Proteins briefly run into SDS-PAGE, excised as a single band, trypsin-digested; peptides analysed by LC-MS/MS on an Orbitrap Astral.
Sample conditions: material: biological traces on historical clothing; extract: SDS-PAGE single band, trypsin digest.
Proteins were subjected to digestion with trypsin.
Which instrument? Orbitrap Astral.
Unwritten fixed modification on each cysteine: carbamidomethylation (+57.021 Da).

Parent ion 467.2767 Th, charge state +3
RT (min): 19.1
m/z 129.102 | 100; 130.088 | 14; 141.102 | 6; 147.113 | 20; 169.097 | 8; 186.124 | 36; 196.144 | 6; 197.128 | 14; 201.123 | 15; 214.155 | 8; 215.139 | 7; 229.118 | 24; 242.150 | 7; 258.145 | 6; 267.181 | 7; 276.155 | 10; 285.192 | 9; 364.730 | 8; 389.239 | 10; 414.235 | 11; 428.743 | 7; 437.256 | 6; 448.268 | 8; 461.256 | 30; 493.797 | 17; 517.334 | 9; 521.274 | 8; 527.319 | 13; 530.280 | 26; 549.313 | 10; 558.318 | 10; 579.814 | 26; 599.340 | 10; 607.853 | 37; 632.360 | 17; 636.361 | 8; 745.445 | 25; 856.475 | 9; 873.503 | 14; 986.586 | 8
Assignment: GKVEIQLDKIEK
P(correct): 0.99
Alternatives: none found
Modifications: none; Monoisotopic mass: 1398.8082 Da; Precursor error: +0.0 ppm; Bond coverage: 11 of 11
Assignments: 147.11 y1; 276.16 y2; 389.24 y3; 517.33 y4; 632.36 y5; 745.45 y6; 873.50 y7; 437.26 y7++; 986.59 y8; 493.80 y8++; 558.32 y9++; 607.85 y10++; 448.27 y11+++; 186.12 b2; 285.19 b3; 414.24 b4; 527.32 b5; 129.10 y1-H2O; 130.09 y1-NH3; 258.15 y2-H2O; 856.48 y7-NH3; 428.74 y7-NH3++; 549.31 y9-H2O++; 599.34 y10-NH3++; 169.10 b2-NH3; 267.18 b3-H2O; 201.12 internal VE-CO; 214.16 internal IQ-CO; 229.12 internal VE; 242.15 internal IQ